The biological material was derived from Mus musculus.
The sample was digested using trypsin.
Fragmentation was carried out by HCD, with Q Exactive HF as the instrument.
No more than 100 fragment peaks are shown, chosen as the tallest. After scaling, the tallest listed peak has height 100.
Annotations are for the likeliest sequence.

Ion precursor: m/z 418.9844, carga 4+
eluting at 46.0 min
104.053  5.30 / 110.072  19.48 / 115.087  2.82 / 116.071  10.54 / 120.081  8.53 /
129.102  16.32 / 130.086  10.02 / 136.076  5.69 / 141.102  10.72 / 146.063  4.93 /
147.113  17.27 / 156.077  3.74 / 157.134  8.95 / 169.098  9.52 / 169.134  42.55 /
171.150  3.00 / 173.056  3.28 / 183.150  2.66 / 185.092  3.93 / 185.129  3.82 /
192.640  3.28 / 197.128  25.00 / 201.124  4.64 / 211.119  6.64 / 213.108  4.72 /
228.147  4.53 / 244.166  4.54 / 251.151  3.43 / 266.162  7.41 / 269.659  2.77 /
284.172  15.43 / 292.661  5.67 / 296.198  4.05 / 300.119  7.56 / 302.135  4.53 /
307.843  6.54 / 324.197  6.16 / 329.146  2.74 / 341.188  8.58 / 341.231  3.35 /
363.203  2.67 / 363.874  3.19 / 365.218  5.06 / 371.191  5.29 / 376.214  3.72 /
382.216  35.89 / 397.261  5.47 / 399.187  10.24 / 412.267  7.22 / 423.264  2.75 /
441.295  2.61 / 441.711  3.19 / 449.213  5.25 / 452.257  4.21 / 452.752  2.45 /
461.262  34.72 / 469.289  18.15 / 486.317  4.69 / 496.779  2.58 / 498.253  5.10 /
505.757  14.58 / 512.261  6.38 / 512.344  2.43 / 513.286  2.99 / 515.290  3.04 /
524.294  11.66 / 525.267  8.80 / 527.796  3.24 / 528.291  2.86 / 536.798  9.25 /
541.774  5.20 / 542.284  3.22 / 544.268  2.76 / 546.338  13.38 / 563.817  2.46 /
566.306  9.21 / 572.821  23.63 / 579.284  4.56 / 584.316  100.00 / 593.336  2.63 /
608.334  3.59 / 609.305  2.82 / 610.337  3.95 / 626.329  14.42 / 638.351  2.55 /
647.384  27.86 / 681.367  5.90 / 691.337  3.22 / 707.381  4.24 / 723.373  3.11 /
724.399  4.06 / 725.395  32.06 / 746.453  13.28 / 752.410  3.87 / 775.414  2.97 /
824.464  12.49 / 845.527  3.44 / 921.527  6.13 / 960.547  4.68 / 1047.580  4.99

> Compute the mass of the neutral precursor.
1671.908 Da, which is the difference m/z − 1.00728 multiplied by 4.

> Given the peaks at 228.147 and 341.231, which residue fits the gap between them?
It works out to 113.084, which fits leucine or isoleucine (L/I) (residue mass 113.084).

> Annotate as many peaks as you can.
147.113 (y1), 284.172 (y2), 397.261 (y3), 626.329 (y5), 725.395 (y6), 363.203 (y6^2), 824.464 (y7), 461.262 (y8^2), 307.843 (y8^3), 496.779 (y9^2), 363.874 (y10^3), 228.147 (b2), 341.231 (b3), 412.267 (b4), 469.289 (b5), 584.316 (b6), 292.661 (b6^2), 681.367 (b7), 341.188 (b7^2), 752.410 (b8), 129.102 (y1-H2O), 130.086 (y1-NH3), 266.162 (y2-H2O), 609.305 (y5-NH3), 707.381 (y6-H2O), 452.752 (y8-NH3^2), 536.798 (y10-NH3^2), 211.119 (b2-NH3), 452.257 (b5-NH3), 566.306 (b6-H2O), 515.290 (b11-H2O^2), 441.295 (a5), 141.102 (PA-CO internal), 157.134 (LA-CO internal), 169.098 (PA internal), 169.134 (PV-CO internal), 173.056 (GD internal), 185.129 (LA internal), 197.128 (PV internal), 251.151 (IH internal), 296.198 (PVV internal), 329.146 (VND internal), 365.218 (PAPV internal), 525.267 (PVVND internal), 638.351 (PVVNDI internal), 110.072 (H immonium)

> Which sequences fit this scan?
  ARLAGDPAPVVNDIHK, 99%
Another precursor seems to contribute: LPSDVVTSVRGK, charge 3, m/z 419.91; its peaks: 546.338 (y5), 647.384 (y6), 746.453 (y7), 845.527 (y8), 960.547 (y9), 1047.580 (y10)